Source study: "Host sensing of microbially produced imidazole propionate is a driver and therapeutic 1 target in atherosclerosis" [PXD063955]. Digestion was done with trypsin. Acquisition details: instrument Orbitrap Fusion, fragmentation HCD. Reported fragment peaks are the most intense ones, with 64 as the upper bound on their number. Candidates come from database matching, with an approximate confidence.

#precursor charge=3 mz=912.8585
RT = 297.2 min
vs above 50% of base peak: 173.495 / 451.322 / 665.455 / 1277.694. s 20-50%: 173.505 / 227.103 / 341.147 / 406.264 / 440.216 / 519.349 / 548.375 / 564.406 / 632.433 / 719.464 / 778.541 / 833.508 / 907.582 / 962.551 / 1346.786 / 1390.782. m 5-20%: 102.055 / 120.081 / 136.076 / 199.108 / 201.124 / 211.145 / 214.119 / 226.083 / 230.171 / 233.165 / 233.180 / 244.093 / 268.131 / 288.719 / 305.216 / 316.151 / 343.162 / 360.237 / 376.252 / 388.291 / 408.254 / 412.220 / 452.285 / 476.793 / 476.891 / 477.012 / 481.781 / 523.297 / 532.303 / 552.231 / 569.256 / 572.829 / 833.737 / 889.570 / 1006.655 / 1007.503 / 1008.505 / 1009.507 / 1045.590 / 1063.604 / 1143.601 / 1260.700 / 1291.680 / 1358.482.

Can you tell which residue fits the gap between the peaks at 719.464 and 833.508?
Taking the difference yields 114.044, in agreement with asparagine (N), residue mass 114.043.

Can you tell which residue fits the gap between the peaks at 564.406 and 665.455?
Gap 101.049: threonine (T), residue mass 101.048.

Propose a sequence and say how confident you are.
(tmtpro)-TILSNQ(deam)TVDIPENVEITLK(tmtpro) - very likely

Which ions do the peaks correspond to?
{"451.322": "y1", "1277.694": "b9", "665.455": "y3", "632.433": "b3", "341.147": "PEN internal", "564.406": "y2", "907.582": "y5", "778.541": "y4", "1346.786": "y9", "227.103": "PE internal", "519.349": "b2", "962.551": "b6", "440.216": "PENV internal", "833.508": "b5", "719.464": "b4", "1390.782": "b10", "406.264": "b1", "1045.590": "b7-H2O", "199.108": "PE-CO internal", "569.256": "PENVE internal", "305.216": "whole tag", "1063.604": "b7", "316.151": "TVD internal", "201.124": "LS internal", "244.093": "NQ(deam) internal", "1006.655": "y6", "889.570": "y5-H2O", "343.162": "ENV internal", "102.055": "E immonium", "214.119": "NV internal", "211.145": "IP internal"}

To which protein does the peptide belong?
Large ribosomal subunit protein uL6 (Rpl9, P51410), residues 3 to 21; the same sequence is also encoded elsewhere (other genes: 1).

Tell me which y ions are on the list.
y1, y2, y3, y4, y5, y6 and y9.

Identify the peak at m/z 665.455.
m/z 665.455 = y3; the last 3 residues (TLK), charge 1+.